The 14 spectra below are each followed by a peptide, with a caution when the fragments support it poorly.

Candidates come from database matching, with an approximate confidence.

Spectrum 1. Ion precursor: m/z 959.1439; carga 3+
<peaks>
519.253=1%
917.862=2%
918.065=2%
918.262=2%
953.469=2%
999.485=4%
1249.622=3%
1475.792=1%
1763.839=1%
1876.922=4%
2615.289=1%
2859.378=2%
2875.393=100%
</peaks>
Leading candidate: FNKEQQN[+0.9840]AFYEILHLPNLNEEQR - 20%; alternatively FNKEQQ[+0.9840]NAFYEILHLPNLNEEQR - 15%; alternatively FNKEQ[+0.9840]QNAFYEILHLPNLNEEQR - 15%; alternatively other - 50%
Assignments (first sequence): 519.25: b4, 953.47: precursor-NH3³⁺, 999.49: y8, 1249.62: y10, 1475.79: y12, 1763.84: b14, 1876.92: b15, 2875.39: precursor

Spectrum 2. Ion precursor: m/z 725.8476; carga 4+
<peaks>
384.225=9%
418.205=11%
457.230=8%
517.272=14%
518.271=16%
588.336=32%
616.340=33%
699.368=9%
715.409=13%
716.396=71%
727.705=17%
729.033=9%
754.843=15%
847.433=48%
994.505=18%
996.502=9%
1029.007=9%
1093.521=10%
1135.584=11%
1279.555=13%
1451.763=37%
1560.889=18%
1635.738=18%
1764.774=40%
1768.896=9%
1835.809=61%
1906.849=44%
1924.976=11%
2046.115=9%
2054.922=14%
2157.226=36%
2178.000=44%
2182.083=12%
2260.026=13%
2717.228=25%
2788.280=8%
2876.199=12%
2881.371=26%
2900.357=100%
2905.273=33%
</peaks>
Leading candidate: IAAQLQGIEADMLDQEAAFMQIQEAK plus a potassium ion in place of a proton (+37.956 Da), site not determined - 40%; alternatively other - 60%
Assignments: 384.23: b4, 588.34: y5, 699.37: y6-NH3, 716.40: y6, 754.84: y13²⁺, 847.43: y7, 994.51: y8, 1279.56: b12, 1635.74: b15, 1764.77: b16, 1835.81: b17, 1906.85: b18, 2900.36: precursor

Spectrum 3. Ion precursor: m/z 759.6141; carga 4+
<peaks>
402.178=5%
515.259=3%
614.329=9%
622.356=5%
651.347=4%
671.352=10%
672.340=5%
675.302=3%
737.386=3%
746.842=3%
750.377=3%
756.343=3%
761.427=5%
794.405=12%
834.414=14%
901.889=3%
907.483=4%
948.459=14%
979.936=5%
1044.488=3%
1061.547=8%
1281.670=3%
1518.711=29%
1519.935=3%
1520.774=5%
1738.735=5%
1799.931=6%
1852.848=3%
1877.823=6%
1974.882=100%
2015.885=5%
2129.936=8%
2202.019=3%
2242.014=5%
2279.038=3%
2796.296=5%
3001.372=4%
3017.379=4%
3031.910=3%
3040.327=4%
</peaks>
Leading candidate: THYIVGYNLPSYEYLYNLGDQYALK with a potassium ion in place of a proton (+37.956 Da) (unlocalised) - 90%
Assignments: 402.18: b3, 515.26: b4, 614.33: b5, 622.36: y5, 671.35: b6, 737.39: y6, 794.41: y7, 834.41: b7, 907.48: y8, 948.46: b8, 1044.49: y17²⁺, 1061.55: b9, 1738.74: b14, 1877.82: y15, 1974.88: y16, 2202.02: y18, 2242.01: b18

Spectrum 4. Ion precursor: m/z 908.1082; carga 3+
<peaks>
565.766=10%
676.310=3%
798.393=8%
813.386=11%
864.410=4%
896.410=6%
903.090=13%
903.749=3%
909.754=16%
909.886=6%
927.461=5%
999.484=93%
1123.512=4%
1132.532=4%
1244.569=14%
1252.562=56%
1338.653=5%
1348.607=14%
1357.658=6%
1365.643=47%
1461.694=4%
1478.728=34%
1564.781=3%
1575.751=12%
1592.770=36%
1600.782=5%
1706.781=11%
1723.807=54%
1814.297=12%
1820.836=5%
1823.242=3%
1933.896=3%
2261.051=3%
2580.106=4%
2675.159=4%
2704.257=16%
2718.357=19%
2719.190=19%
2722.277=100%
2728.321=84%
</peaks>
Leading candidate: NKEQQNAFYEILNMPNLNEEQR - 90%
Assignments: 565.77: y9²⁺, 813.39: b7, 999.48: y8, 1123.51: b9, 1244.57: y10, 1252.56: b10, 1348.61: b11-NH3, 1357.66: y11, 1365.64: b11, 1461.69: b12-NH3, 1478.73: b12, 1564.78: a13, 1575.75: b13-NH3, 1592.77: b13, 1706.78: b14-NH3, 1723.81: b14, 2722.28: precursor

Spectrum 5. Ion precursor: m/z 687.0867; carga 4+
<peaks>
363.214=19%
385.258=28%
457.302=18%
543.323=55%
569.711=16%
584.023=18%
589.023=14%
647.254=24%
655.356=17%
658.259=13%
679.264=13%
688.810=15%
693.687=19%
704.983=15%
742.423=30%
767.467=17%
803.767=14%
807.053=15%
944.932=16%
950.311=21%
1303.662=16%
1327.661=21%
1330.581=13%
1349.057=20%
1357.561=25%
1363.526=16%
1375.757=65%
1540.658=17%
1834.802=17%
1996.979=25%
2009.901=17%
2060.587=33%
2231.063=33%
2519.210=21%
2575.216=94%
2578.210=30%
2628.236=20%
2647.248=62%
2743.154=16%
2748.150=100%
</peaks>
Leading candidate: VAGTWYSLAMAASDISLLDAQSAPLR, carrying a calcium ion in place of two protons (+37.947 Da) at an undetermined site - 40%; alternatively other - 60%
Assignments: 385.26: y3, 543.32: y5, 742.42: y7, 2231.06: y21, 2575.22: y24, 2628.24: y25-H2O

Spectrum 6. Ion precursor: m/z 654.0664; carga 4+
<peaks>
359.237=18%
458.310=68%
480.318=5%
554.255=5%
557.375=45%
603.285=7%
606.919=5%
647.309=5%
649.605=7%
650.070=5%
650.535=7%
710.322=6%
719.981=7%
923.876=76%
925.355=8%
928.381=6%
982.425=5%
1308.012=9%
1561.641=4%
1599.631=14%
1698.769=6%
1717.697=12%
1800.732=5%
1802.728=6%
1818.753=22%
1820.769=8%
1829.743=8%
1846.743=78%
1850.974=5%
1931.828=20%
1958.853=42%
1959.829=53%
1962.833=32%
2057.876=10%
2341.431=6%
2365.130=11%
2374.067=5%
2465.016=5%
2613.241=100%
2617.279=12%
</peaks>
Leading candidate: TFSHELSDFGLESTAGEIPVVAIR with a calcium ion in place of two protons (+37.947 Da); the site is not settled - 40%; alternatively other - 60%
Assignments: 359.24: y3, 458.31: y4, 480.32: PVVAI internal, 557.38: y5, 923.88: b17²⁺, 1717.70: b16, 1818.75: a17, 1846.74: b17, 1931.83: a18, 1959.83: b18, 2365.13: y22, 2613.24: precursor

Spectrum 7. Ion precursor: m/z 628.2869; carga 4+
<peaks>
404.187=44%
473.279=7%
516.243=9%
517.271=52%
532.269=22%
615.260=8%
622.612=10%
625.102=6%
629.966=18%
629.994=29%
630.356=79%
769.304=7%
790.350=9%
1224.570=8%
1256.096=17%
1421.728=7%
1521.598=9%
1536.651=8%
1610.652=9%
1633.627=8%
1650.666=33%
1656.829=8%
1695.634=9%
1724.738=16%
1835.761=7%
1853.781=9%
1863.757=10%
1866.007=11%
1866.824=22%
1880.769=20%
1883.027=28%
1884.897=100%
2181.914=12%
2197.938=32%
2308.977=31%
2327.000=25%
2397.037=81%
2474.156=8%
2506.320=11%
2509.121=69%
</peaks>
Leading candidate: IAQLEEELEEEQGNTELINDR + a calcium ion in place of two protons (+37.947 Da) (site open) - 40%; alternatively other - 60%
Assignments: 404.19: y3, 517.27: y4, 630.36: y5, 1536.65: b13, 1650.67: b14, 1863.76: b16-NH3, 1880.77: b16, 2197.94: y18, 2308.98: y19-NH3, 2397.04: y20

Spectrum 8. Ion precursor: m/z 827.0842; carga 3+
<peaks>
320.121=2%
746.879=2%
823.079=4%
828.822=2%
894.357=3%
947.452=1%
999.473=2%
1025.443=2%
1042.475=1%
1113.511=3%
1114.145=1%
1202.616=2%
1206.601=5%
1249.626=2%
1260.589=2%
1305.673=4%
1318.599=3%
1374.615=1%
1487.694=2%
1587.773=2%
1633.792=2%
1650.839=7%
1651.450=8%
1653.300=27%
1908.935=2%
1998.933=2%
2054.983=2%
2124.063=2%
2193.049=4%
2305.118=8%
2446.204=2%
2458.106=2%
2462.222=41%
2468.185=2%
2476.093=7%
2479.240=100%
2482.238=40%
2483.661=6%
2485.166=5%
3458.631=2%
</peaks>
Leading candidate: QNLSKEELIAELQDC[+57.0215]EGLIVR with a sodium ion in place of a proton (+21.982 Da) (unlocalised) - 40%; alternatively other - 60%
Assignments: 1202.62: y10, 1260.59: b11-NH3, 1633.79: b14, 1650.84: y14, 1908.94: y16, 2124.06: y18, 2305.12: b20, 2479.24: precursor

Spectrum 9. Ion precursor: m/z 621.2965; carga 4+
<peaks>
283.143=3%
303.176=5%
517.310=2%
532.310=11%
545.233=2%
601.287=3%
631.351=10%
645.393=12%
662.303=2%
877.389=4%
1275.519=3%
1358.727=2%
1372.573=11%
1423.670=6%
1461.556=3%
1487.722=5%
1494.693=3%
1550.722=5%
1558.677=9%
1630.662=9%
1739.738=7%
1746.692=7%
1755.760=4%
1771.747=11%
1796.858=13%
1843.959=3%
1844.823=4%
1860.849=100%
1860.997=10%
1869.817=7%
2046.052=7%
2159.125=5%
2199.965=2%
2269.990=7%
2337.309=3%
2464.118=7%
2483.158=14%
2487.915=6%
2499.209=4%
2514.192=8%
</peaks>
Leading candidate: VIAINVDDPDAANYNDINDVKR + a calcium ion in place of two protons (+37.947 Da) (site open) - 40%; alternatively other - 60%
Assignments: 517.31: y4, 631.35: y5, 2269.99: y20

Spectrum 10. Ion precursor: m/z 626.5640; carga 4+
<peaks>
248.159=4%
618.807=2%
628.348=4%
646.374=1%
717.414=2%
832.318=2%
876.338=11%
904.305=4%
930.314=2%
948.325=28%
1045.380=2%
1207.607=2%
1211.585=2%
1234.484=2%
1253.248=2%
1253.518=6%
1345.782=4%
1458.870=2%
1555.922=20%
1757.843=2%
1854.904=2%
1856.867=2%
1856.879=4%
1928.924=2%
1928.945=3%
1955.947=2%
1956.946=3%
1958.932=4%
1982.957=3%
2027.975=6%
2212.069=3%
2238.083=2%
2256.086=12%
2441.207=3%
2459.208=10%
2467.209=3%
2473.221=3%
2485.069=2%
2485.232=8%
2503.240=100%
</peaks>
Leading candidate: TATESFASDPILYRPVAVALDTK with a calcium ion in place of two protons (+37.947 Da) (unlocalised) - 40%; alternatively other - 60%
Assignments: 248.16: y2, 646.37: y6, 717.41: y7, 930.31: b9-H2O, 948.33: b9, 1045.38: b10, 1345.78: y12, 1458.87: y13, 1555.92: y14, 1928.95: a18, 1956.95: b18, 2027.98: b19, 2238.08: b21-H2O, 2256.09: b21, 2503.24: precursor

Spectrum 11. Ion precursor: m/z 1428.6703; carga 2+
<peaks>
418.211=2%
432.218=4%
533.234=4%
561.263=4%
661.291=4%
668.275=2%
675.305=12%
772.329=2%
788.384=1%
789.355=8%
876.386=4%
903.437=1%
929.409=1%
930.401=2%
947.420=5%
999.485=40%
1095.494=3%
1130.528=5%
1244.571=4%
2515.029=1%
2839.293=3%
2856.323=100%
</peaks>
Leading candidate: FNK[+27.9949]DQQSAFYEILNMPNLNEEQR - 75%; alternatively [+27.9949]-FNKDQQSAFYEILNMPNLNEEQR - 15%
Assignments (first sequence): 418.21: b3, 432.22: y3, 533.23: b4, 561.26: y4, 661.29: b5, 675.31: y5, 772.33: b6-NH3, 788.38: y6, 789.36: b6, 876.39: b7, 929.41: b15²⁺, 930.40: b8-NH3, 947.42: b8, 999.49: y8, 1130.53: y9, 1244.57: y10, 2856.32: precursor

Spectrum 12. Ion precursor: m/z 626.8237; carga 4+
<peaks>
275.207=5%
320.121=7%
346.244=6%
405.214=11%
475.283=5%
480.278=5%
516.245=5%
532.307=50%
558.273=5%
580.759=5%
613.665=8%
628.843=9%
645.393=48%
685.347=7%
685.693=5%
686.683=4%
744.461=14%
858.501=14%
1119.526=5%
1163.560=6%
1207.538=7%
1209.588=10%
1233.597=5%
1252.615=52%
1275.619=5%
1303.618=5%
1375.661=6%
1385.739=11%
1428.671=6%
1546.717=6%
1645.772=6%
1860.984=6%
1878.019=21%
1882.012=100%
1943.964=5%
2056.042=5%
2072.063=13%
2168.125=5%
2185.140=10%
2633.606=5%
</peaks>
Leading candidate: NGFIQSLK[+27.9949]DDPSQSTNVLGEAKK - 15%; alternatively NGFIQSLKDDPSQS[+27.9949]TNVLGEAKK - 5%; alternatively NGFIQSLKDDPS[+27.9949]QSTNVLGEAKK - 5%; alternatively NGFIQS[+27.9949]LKDDPSQSTNVLGEAKK - 5%; alternatively other - 70%
Assignments (first sequence): 275.21: y2, 346.24: y3, 475.28: y4, 480.28: y9²⁺, 532.31: y5, 645.39: y6, 744.46: y7, 858.50: y8, 2168.13: y20-H2O

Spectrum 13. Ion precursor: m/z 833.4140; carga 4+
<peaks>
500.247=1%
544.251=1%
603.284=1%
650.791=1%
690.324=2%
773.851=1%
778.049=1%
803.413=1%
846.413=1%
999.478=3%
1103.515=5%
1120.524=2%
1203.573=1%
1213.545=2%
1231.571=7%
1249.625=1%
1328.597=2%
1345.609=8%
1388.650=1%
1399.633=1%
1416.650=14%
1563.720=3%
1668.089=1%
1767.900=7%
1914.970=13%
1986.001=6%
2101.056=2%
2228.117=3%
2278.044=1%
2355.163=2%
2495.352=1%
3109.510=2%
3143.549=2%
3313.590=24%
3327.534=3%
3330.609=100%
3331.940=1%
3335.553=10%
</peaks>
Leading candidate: ADNKFNK[+27.9949]EQQNAFYEILHLPNLNEEQR - 35%; alternatively other - 65%
Assignments: 500.25: y8²⁺, 690.32: b6, 773.85: b13-NH3²⁺, 778.05: b19³⁺, 846.41: b7, 999.48: y8, 1103.52: b9, 1203.57: a10, 1213.55: b10-H2O, 1231.57: b10, 1249.63: y10, 1328.60: b11-NH3, 1345.61: b11, 1388.65: a12, 1399.63: b12-NH3, 1416.65: b12, 1563.72: b13, 1767.90: y14, 1914.97: y15, 1986.00: y16, 2228.12: y18, 3330.61: precursor

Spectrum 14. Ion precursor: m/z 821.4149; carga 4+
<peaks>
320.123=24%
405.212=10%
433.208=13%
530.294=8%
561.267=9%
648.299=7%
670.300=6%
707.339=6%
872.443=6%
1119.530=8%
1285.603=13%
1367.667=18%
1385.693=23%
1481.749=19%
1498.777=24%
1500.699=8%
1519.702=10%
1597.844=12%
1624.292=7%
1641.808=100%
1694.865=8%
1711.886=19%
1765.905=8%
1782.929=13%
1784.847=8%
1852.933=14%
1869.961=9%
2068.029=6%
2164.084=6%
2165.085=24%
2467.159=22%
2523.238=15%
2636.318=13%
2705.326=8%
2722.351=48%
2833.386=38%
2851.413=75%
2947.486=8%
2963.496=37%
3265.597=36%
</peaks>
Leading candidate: NGFIQSLKDDPSQ[-17.0265]SANVLGEAQKLNDSQAPK - 15%; alternatively N[-17.0265]GFIQSLKDDPSQSANVLGEAQKLNDSQAPK - 15%; alternatively NGFIQ[-17.0265]SLKDDPSQSANVLGEAQKLNDSQAPK - 5%; alternatively other - 65%
Assignments (first sequence): 530.29: y5, 707.34: b13²⁺, 872.44: y8, 1285.60: b12-NH3, 1385.69: y13, 1481.75: y14-NH3, 1498.78: y14, 1500.70: b14, 1597.84: y15, 1641.81: precursor²⁺, 1694.87: y16-NH3, 1711.89: y16, 1765.91: y17-NH3, 1782.93: y17, 1784.85: b17, 1852.93: y18-NH3, 1869.96: y18, 2068.03: y20, 2165.09: y21, 2523.24: y24, 2636.32: y25, 2705.33: y26-H2O, 2833.39: y27-H2O, 2851.41: y27, 2947.49: y28-NH3

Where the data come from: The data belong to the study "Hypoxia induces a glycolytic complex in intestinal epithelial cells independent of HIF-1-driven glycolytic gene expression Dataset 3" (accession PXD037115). Species sampled: Homo sapiens. The study asks how hypoxia promotes glycolysis beyond HIF-1-driven transcription of glycolytic enzymes. Rate-limiting glycolytic enzymes were immunoprecipitated from Caco-2 intestinal epithelial cells kept in normoxia or hypoxia (1% O2), and their interactomes were analysed by mass spectrometry. The digestion used trypsin. Tandem mass spectra were obtained on Q Exactive. Fragment m/z values are singly charged equivalents where a charge could be assigned, and as recorded otherwise.